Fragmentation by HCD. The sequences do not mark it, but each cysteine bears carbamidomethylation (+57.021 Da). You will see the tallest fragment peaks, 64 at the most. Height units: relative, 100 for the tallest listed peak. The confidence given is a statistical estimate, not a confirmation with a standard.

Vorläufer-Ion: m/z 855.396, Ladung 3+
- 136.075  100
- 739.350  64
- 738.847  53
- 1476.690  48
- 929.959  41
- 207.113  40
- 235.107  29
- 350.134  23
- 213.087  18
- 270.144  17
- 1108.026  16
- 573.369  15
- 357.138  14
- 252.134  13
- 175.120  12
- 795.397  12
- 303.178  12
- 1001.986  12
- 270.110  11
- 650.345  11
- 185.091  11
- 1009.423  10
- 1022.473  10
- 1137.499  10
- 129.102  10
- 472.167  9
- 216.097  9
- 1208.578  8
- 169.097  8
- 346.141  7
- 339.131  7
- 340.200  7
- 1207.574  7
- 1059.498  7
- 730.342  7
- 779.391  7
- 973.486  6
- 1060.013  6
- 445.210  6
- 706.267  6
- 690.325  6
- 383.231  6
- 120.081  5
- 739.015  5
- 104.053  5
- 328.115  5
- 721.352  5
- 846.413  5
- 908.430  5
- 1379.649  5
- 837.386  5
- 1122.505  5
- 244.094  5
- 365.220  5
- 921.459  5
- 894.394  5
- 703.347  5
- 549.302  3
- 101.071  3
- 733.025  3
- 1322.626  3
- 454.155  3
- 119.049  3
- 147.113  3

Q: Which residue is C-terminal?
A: Residue: arginine (R).

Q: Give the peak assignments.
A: 175.120 [y1] | 549.302 [y5] | 650.345 [y6] | 779.391 [y7] | 908.430 [y8] | 1022.473 [y9] | 1137.499 [y10] | 1322.626 [y12] | 1379.649 [y13] | 690.325 [y13^2+] | 1476.690 [y14] | 738.847 [y14^2+] | 795.397 [y15^2+] | 929.959 [y18^2+] | 973.486 [y19^2+] | 1001.986 [y20^2+] | 1059.498 [y21^2+] | 1108.026 [y22^2+] | 739.015 [y22^3+] | 235.107 [b2] | 350.134 [b3] | 706.267 [b7] | 730.342 [y14-NH3^2+] | 207.113 [a2] | 169.097 [PA internal] | 185.091 [SP internal] | 213.087 [DP internal] | 216.097 [NE-CO internal] | 244.094 [NE internal] | 252.134 [PAT-H2O internal] | 270.110 [PDG internal] | 270.144 [PAT internal] | 328.115 [DPD internal] | 340.200 [PGGK internal] | 357.138 [PDGS internal] | 383.231 [PATL internal] | 136.075 [imm. Y] | 739.350 [y14^2+ 13C]

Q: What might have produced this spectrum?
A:
  YADPDGSPATLPGGKDNEETSSLSR (99%)